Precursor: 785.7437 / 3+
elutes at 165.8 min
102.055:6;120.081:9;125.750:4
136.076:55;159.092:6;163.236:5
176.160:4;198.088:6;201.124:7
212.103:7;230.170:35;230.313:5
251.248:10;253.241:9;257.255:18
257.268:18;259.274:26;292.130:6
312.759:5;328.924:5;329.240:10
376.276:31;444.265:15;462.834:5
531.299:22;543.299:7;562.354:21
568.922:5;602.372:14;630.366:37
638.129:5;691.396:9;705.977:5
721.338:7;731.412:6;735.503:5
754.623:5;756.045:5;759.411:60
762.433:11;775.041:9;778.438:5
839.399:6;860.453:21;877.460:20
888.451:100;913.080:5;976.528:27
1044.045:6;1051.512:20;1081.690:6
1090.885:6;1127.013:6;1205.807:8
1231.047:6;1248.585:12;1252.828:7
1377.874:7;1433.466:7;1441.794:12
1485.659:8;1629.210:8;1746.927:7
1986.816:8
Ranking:
#1 [TMT6plex]-VDSVEEYQSIVDAEWK[TMT6plex] (high, 99%)
PTMs: a TMT 6/10/11-plex tag on the N-terminus and a TMT 6/10/11-plex tag on K16; Elemental formula: C100[13C]8H165N21[15N]2O35; Monoisotopic mass: 2354.2048 Da; Error: +1.9 ppm; Explained intensity: 64%; Bond coverage: 13 of 15; Source protein: T-complex protein 1 subunit eta (MGAL_10B032682, A0A8B6BET1); Position in protein: 263-278; Taxon: Mytilus galloprovincialis; Observed mass: 2354.209 Da
Peaks accounted for: 102.055 immonium E, 136.076 immonium Y, 159.092 immonium W, 201.124 int(SI), 230.170 intact tag, 292.130 int(YQ), 329.240 b1, 376.276 y1, 444.265 b2, 531.299 b3, 562.354 y2, 602.372 a4, 630.366 b4, 691.396 y3, 731.412 a5, 759.411 b5, 762.433 y4, 860.453 a6, 877.460 y5, 888.451 b6, 976.528 y6, 1051.512 b7, 1248.585 b9-H2O

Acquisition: Source species: Mytilus galloprovincialis. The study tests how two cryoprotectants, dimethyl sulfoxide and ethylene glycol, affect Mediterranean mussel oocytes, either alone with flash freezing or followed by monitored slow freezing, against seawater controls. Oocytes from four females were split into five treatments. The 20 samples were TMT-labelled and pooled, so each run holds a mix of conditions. Conditions of this sample: material: oocytes; multiplexed conditions: seawater control, DMSO 1.5 M, ethylene glycol 1.5 M, each cryoprotectant with flash freezing or monitored slow freezing; fraction: 4. Proteolytic enzyme: trypsin. The instrument was LTQ Orbitrap Elite.